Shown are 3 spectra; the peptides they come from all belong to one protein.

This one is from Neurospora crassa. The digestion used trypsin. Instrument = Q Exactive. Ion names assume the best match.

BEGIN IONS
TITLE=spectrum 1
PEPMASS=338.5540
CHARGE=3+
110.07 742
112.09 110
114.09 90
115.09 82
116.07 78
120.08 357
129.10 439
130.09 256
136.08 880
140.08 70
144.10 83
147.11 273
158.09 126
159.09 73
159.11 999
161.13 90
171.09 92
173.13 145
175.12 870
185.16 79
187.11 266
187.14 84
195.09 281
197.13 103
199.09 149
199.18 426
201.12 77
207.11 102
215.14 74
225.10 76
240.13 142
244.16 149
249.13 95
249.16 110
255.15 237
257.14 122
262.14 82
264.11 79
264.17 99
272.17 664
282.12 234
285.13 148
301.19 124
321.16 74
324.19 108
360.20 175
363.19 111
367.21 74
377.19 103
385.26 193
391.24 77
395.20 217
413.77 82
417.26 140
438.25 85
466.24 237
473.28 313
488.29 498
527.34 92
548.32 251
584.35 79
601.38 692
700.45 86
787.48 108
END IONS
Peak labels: {"y1 +K": 147.11, "y3 +NR": 417.26, "y4 +A": 488.29, "y5 +L": 601.38, "y5^2+": 301.19, "y6 +V": 700.45, "y7 +S": 787.48, "y1-H2O": 129.10, "y1-NH3": 130.09, "y5-NH3": 584.35, "a2": 199.18, "immonium R-NH3": 112.09}
Shortlist:
#1 LISVLANRK, probability 0.99

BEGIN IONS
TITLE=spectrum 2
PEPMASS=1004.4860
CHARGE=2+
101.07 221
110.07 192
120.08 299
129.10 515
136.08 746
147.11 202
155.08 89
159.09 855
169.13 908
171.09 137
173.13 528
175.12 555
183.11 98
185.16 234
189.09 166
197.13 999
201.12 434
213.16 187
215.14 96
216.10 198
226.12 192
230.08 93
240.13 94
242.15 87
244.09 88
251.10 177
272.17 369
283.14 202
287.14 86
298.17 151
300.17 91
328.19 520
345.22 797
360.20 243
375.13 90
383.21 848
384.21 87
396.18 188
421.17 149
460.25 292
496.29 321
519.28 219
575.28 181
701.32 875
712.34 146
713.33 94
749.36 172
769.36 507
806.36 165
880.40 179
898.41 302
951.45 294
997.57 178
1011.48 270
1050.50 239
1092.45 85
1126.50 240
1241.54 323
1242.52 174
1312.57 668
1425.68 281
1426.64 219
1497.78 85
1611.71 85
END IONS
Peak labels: {"y1 +R": 175.12, "y3 +GI": 345.22, "y4 +D": 460.25, "y5 +D": 575.28, "y6 +H": 712.34, "y7 +G": 769.36, "y8 +E": 898.41, "y9 +I": 1011.48, "y10 +D": 1126.50, "y11 +D": 1241.54, "y12 +A": 1312.57, "y13 +L": 1425.68, "y13^2+": 713.33, "y14 +W": 1611.71, "y14^2+": 806.36, "b2 +TV": 201.12, "b3 +P": 298.17, "y8-H2O": 880.40, "b2-H2O": 183.11, "a2": 173.13, "internal PVW": 383.21, "internal PVWL": 496.29, "immonium H": 110.07, "immonium W": 159.09}
Shortlist:
#1 TVPVWLADDIEGHDDGIR, probability 0.99

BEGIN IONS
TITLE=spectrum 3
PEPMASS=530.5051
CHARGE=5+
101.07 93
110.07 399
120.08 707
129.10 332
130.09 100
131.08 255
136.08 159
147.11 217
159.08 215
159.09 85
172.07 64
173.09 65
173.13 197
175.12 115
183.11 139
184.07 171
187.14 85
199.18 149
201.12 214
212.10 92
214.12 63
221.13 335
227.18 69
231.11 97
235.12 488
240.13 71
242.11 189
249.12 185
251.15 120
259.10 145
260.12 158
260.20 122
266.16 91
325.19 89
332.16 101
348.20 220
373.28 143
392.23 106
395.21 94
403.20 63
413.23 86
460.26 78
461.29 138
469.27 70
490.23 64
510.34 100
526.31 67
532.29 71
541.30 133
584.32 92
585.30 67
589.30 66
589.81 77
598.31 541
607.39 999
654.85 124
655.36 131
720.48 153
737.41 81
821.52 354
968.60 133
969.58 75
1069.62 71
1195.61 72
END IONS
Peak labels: {"y1 +K": 147.11, "y2 +L": 260.20, "y3 +L": 373.28, "y3^2+": 187.14, "y4 +H": 510.34, "y5 +P": 607.39, "y6 +I": 720.48, "y7 +T": 821.52, "y8 +F": 968.60, "y9 +T": 1069.62, "b2 +HK": 266.16, "b3 +F": 413.23, "b6 +PNL": 737.41, "b8^2+ +SL": 469.27, "b10^2+ +SG": 541.30, "b11 +N": 1195.61, "b11^2+": 598.31, "b12^2+ +I": 654.85, "y1-H2O": 129.10, "y1-NH3": 130.09, "y9-H2O^2+": 526.31, "b3-H2O": 395.21, "b8-H2O^2+": 460.26, "b10-H2O^2+": 532.29, "b11-H2O^2+": 589.30, "b11-NH3^2+": 589.81, "internal SA-CO": 131.08, "internal SA": 159.08, "internal GN": 172.07, "internal AT": 173.09, "internal LS-CO": 173.13, "internal LS-H2O": 183.11, "internal II-CO": 199.18, "internal LS": 201.12, "internal PN": 212.10, "internal TF-CO": 221.13, "internal II": 227.18, "internal TF-H2O": 231.11, "internal PH": 235.12, "internal SAT-H2O": 242.11, "internal TF": 249.12, "internal HL": 251.15, "internal SGN": 259.10, "internal SAT": 260.12, "internal PNL": 325.19, "internal IPH": 348.20, "internal IPHL": 461.29, "immonium H": 110.07, "immonium F": 120.08, "b12^2+ M+1": 655.36}
Shortlist:
#1 HKFPNLSLSGNIISATFTIPHLLK, probability 0.99

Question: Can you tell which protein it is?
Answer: Trehalose-phosphatase (NCU05041, Q7RX47).

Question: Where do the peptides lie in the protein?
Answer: HKFPNLSLSGNIISATFTIPHLLK (132-155), TVPVWLADDIEGHDDGIR (273-290), LISVLANRK (676-684).

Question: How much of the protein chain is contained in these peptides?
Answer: Coverage 5% (51/1015 residues).